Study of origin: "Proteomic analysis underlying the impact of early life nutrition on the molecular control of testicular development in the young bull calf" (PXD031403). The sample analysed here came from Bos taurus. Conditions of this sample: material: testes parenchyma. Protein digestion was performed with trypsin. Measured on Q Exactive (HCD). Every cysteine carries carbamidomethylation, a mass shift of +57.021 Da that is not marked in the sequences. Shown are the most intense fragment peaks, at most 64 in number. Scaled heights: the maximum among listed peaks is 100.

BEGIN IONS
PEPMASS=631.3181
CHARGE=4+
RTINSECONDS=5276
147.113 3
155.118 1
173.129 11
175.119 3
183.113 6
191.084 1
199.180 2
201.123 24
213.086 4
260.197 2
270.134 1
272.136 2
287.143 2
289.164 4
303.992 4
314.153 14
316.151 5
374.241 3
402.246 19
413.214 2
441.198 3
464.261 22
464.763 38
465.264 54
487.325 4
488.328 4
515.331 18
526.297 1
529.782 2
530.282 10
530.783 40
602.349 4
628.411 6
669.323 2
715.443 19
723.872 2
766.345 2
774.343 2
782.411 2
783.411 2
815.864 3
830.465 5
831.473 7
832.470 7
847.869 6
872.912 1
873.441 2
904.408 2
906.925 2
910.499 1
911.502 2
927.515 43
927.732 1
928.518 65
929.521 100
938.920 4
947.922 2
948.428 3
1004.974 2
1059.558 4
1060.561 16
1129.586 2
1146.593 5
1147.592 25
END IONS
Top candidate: TKPESERMPCAEDYLSLILNR (0.90)
Modifications: only the fixed ones
Molecular formula: C107H176N30O36S2
Mass error: +5.1 ppm
Share of listed intensity explained: 14%
Protein match: Albumin (ALB, B0JYQ0)
Protein positions: 462-482
Protein's organism: Bos taurus
Peptide ends: one end was not made by the enzyme
Residues the ladder does not order: T1-M8, P9-Y14
Peak assignments:
175.119: y1
289.164: y2
402.246: y3
515.331: y4
628.411: y5
715.443: y6
782.411: y13(2+)
847.869: b14(2+)
904.408: b15(2+)
947.922: b16(2+)
272.136: y2-NH3
938.920: b16-H2O(2+)
948.428: b16(2+) iso1